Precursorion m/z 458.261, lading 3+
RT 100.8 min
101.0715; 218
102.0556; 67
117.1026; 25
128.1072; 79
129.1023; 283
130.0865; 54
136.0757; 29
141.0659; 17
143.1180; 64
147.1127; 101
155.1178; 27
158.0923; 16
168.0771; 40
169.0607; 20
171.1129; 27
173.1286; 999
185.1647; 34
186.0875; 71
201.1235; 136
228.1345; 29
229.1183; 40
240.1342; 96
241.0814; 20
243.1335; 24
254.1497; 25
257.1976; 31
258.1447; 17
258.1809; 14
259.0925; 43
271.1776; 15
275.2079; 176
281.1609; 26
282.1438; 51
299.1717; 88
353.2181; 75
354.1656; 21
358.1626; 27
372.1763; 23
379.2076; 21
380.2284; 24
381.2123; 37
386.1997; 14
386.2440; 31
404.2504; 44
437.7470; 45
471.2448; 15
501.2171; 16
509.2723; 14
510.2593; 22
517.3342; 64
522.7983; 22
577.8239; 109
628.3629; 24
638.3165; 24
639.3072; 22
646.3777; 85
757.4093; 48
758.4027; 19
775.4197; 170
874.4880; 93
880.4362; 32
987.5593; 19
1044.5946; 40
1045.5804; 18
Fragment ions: 147.11 y1 +K, 275.21 y2 +K, 404.25 y3 +E, 517.33 y4 +L, 646.38 y5 +E, 775.42 y6 +E, 874.49 y7 +V, 437.75 y7²⁺, 1044.59 y9 +GL, 522.80 y9²⁺, 201.12 b2 +TV, 386.20 b4 +QG, 129.10 y1-H2O, 130.09 y1-NH3, 257.20 y2-H2O, 258.18 y2-NH3, 386.24 y3-H2O, 628.36 y5-H2O, 757.41 y6-H2O, 379.21 y6-H2O²⁺, 577.82 y10-H2O²⁺, 173.13 a2, 143.12 internal-GL-CO, 158.09 internal-QG-CO, 171.11 internal-GL, 186.09 internal-QG, 228.13 internal-VQ, 229.12 internal-VE, 240.13 internal-EK-H2O, 241.08 internal-EE-H2O, 243.13 internal-EL, 258.14 internal-EK, 259.09 internal-EE, 299.17 internal-QGL, 354.17 internal-EEL-H2O, 358.16 internal-VEE, 372.18 internal-EEL, 471.24 internal-LVEE, 501.22 internal-EELE, 101.07 Q immonium, 102.06 E immonium
Call: TVQGLVEELEKK
Match probability: 99%
Competing matches: n/a
Molecular formula: C60H105N15O21 | Calculated monoisotopic mass: 1371.7609 Da | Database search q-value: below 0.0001 | Measured neutral mass: 1371.761 Da | Stretches of unproven order: T1-V2

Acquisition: Sample source (organism): Glycine max. Sample conditions: material: leaf; setting: growth chamber, vermiculite; time: 28 days after planting. The peptides come from proteins digested with trypsin. For these measurements the instrument was Q Exactive HF.